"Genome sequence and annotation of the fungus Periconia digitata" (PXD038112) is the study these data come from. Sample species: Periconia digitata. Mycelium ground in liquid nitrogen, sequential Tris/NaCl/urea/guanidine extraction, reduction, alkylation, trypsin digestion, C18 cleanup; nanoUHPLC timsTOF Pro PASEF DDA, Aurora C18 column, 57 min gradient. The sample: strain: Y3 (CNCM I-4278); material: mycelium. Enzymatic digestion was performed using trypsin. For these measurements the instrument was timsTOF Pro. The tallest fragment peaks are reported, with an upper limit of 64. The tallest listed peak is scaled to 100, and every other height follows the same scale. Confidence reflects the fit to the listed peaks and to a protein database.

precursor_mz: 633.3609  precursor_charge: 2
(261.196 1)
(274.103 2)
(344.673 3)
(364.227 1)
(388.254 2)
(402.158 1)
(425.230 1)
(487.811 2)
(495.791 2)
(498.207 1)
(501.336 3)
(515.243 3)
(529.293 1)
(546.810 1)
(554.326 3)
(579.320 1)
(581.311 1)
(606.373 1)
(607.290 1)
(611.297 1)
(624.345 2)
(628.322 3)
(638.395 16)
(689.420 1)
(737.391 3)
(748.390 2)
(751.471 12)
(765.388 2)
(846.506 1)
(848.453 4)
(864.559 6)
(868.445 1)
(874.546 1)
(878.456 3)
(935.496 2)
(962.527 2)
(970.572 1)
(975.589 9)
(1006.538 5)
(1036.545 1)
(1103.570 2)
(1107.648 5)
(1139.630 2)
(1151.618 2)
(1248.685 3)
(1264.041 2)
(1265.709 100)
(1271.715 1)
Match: SADQLLHLGALK
ID confidence: 0.99
PTMs: none
Monoisotopic mass: 1264.7139 Da
Error: -5.3 ppm
Backbone bonds with an ion: 9 of 11
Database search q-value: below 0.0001
From protein: Polyketide synthase (PDIGIT_LOCUS13722, A0A9W4USX0)
Residues: 709-720
Species: Periconia digitata
Precursor neutral mass: 1264.707 Da
What each peak is:
| m/z | ion |
|---|---|
| 274.10 | b3 |
| 388.25 | y4 |
| 402.16 | b4 |
| 498.21 | b5-NH3 |
| 501.34 | y5 |
| 515.24 | b5 |
| 554.33 | y10²⁺ |
| 611.30 | b6-NH3 |
| 624.35 | precursor-H2O²⁺ |
| 628.32 | b6 |
| 638.40 | y6 |
| 737.39 | a7 |
| 751.47 | y7 |
| 765.39 | b7 |
| 864.56 | y8 |
| 878.46 | b8 |
| 935.50 | b9 |
| 975.59 | y9-NH3 |
| 1006.54 | b10 |
| 1107.65 | y10 |
| 1265.71 | precursor |